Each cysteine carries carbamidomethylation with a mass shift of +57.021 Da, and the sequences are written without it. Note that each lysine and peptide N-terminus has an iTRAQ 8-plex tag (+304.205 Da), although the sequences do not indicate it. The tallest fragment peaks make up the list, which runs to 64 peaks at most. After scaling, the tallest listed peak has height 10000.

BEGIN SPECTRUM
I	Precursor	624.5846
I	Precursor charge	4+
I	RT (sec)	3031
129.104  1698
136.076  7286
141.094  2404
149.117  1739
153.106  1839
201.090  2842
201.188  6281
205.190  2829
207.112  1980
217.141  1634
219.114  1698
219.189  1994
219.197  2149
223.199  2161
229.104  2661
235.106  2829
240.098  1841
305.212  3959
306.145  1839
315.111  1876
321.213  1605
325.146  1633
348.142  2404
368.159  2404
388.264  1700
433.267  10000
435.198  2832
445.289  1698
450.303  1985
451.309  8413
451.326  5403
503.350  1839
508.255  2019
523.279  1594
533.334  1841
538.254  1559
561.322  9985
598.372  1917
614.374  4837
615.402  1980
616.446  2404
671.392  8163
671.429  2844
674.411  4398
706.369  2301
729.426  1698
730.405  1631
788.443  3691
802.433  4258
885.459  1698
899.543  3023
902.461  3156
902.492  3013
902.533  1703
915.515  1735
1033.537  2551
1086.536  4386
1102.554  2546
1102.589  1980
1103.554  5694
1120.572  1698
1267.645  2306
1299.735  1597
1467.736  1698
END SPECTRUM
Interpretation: QQLNNMSFAEIIMGYK
Assignment confidence: confident
Calculated monoisotopic mass: 2494.3174 Da
Backbone bonds with an ion: 14 of 15
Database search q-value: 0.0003
Protein's organism: Felis catus
Precursor neutral mass: 2494.309 Da
Order taken from the database: A9-E10
Fragment annotation: b1 433.267; b2 561.322; y3 671.392; immonium Y 136.076; b7-NH3 1103.554; y1 451.326; y2 614.374; b3 674.411; y4 802.433; tag ion 305.212; b4 788.443; y13-H2O^2 902.461; b5 902.492; int(SF) 235.106; b6 1033.537; b7-H2O 1102.554; b8 1267.645; int(SF-CO) 207.112; a2 533.334; y5 915.515; b5-NH3 885.459; b7 1120.572; b10 1467.736

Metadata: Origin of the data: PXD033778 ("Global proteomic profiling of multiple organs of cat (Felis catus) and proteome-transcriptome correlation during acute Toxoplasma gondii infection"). The sample material stems from Felis catus. Sample conditions: time: 7 days post-infection. Proteins were cut into peptides with trypsin. Recorded on TripleTOF 5600.